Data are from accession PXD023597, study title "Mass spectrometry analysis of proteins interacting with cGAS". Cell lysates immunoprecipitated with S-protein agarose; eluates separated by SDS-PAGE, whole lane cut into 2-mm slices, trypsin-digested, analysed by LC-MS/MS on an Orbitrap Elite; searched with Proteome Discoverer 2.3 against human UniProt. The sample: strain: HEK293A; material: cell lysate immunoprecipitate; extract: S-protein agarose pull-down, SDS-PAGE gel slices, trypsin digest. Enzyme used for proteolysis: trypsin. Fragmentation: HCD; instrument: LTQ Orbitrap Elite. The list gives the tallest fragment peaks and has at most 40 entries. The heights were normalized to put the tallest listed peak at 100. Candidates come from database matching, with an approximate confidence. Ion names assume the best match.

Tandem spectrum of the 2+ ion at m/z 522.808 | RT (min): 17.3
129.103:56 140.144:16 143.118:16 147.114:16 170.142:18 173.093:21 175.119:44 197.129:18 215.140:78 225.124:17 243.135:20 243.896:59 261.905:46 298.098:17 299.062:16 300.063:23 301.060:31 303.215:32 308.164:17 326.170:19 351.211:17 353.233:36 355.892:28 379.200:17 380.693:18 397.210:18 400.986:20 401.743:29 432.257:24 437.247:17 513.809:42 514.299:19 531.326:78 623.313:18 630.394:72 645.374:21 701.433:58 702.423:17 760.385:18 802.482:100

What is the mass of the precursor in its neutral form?
Result 1043.601 Da; calc: (m/z − 1.00728) × 2.

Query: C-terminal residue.
R, that is, arginine.

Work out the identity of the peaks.
175.119 = y1 +R; 303.215 = y2 +K; 432.257 = y3 +Q(+0.98); 531.326 = y4 +V; 630.394 = y5 +V; 701.433 = y6 +A; 802.482 = y7 +T; 401.743 = y7++; 243.135 = b2 +EL; 225.124 = b2-H2O; 326.170 = b3-H2O; 397.210 = b4-H2O; 215.140 = a2; 514.299 = precursor-NH3++; 173.093 = internal-TA

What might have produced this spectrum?
ELTAVVQ(+0.98)KR (confidence 99%)

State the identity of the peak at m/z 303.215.
m/z 303.215 represents y2, namely the last 2 residues (KR), charge 1+.

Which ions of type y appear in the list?
y1, y2, y3, y4, y5, y6 and y7.